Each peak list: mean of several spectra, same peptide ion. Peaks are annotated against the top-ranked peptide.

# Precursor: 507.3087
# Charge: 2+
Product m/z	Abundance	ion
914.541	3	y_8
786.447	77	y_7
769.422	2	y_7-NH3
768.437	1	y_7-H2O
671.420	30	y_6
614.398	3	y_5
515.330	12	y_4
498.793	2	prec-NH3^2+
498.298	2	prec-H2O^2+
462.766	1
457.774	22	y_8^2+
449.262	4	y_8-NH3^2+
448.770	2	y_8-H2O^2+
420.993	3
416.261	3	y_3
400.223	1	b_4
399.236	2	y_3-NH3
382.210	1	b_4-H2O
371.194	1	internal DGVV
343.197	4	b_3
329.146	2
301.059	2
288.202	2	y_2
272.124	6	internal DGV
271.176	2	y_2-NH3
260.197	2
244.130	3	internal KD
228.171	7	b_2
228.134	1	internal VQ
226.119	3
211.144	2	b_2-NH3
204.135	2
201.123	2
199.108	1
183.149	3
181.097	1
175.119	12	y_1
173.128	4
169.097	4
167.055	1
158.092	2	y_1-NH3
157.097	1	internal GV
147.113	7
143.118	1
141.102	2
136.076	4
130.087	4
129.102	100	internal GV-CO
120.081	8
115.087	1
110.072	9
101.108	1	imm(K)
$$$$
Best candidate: VKDGVVQLR
P(correct): 99%
Formula: C44H80N14O13; Theoretical neutral mass: 1012.6029 Da; Intensity explained: 82%; Backbone bonds with an ion: 8 of 8; Species: Escherichia coli; Order not shown by the fragments: none

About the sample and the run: The origin of the sample is Escherichia coli. The method of fragmentation was HCD.